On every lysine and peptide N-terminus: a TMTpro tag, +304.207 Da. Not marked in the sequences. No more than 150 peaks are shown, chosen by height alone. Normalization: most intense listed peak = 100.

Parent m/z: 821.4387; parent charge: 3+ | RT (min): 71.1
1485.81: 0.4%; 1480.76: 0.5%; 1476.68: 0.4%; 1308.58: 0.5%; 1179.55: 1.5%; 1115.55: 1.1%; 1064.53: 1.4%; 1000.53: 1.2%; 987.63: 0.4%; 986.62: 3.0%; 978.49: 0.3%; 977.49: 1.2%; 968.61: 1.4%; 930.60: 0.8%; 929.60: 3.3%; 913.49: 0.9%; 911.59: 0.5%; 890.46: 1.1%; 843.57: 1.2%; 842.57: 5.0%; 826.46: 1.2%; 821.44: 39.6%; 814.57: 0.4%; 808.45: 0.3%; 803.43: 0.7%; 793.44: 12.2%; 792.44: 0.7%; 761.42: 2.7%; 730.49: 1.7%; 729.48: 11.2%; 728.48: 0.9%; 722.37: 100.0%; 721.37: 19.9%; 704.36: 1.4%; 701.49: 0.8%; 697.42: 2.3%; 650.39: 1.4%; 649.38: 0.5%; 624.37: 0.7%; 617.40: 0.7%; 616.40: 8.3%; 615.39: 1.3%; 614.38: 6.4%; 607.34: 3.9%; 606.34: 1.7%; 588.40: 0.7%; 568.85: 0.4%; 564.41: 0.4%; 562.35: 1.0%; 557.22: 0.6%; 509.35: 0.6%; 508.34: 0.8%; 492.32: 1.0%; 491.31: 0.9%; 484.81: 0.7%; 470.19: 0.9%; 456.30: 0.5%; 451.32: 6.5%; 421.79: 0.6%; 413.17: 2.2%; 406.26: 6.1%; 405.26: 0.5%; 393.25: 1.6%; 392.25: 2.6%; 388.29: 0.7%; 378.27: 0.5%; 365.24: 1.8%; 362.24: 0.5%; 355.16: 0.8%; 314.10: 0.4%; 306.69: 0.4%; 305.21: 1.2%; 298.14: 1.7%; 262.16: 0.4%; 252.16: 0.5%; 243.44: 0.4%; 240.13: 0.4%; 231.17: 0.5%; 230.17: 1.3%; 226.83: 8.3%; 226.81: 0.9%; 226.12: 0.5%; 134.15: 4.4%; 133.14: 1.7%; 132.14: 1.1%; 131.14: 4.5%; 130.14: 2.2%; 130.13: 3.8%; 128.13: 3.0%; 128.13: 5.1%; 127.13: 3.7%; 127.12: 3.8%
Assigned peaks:
451.32	y1 +K
614.38	y2 +Y
761.42	y3 +M[+15.9949]
890.46	y4 +E
977.49	y5 +S
1064.53	y6 +S
1179.55	y7 +D
1308.58	y8 +E
1476.68	y10 +PA
406.26	b1 +T
616.40	b3 +PL
729.48	b4 +I
842.57	b5 +I
929.60	b6 +S
986.62	b7 +G
1485.81	b12
697.42	y3-CH4SO
826.46	y4-CH4SO
913.49	y5-CH4SO
1000.53	y6-CH4SO
1115.55	y7-CH4SO
911.59	b6-H2O
968.61	b7-H2O
378.27	a1
588.40	a3
701.49	a4
814.57	a5
821.44	p+++
226.12	internal GPA
298.14	internal PAE
355.16	internal GPAE
413.17	internal PAED
305.21	cleaved tag
127.12	tag reporter
127.13	tag reporter
128.13	tag reporter
128.13	tag reporter
130.13	tag reporter
130.14	tag reporter
131.14	tag reporter
132.14	tag reporter
133.14	tag reporter
134.15	tag reporter
615.39	y2 isotope
617.40	b3 isotope
730.49	b4 isotope
843.57	b5 isotope
930.60	b6 isotope
987.63	b7 isotope
Leading candidate: TPLIISGPAEDSSEM[+15.9949]YK (almost certain)
Mods: oxidation on M15
Precursor mass error: +1.4 ppm
Intensity explained: 47%
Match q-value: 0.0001
Observed mass: 2461.294 Da
Order taken from the database: P2-L3, P8-A9

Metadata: For digestion, trypsin was used. Mass spectrometer: Orbitrap Fusion Lumos.